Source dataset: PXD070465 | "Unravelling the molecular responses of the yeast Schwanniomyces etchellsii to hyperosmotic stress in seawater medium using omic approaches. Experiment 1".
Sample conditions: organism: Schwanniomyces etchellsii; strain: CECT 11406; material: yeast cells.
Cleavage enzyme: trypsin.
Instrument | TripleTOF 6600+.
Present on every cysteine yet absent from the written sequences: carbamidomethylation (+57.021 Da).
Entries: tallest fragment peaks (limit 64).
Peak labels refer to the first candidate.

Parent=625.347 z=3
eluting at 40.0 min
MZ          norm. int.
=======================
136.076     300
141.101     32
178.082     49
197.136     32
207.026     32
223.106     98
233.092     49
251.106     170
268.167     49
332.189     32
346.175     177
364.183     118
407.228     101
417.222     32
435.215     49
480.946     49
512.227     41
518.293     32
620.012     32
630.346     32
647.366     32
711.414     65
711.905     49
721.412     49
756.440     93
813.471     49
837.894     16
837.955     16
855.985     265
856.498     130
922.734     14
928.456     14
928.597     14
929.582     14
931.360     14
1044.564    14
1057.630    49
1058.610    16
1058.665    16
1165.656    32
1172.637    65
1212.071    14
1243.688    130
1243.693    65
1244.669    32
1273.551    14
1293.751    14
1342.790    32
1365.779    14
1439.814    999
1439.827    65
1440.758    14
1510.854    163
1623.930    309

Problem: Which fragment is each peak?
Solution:
  332.189 y3+
  928.597 y8+
  1057.630 y9+
  1172.637 y10+
  1243.688 y11+
  1439.814 y13+
  1510.854 y14+
  1623.930 y15+
  855.985 y16++
  251.106 b2+
  364.183 b3+
  435.215 b4+
  711.414 y13-H2O++
  711.905 y13-NH3++
  233.092 b2-H2O+
  346.175 b3-H2O+
  928.456 b9-H2O+
  223.106 a2+
  407.228 a4+
  268.167 internal APV
  136.076 imm. Y

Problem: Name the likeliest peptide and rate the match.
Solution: YSLAPVADELEKLLGQK
Confidence in the match: near certain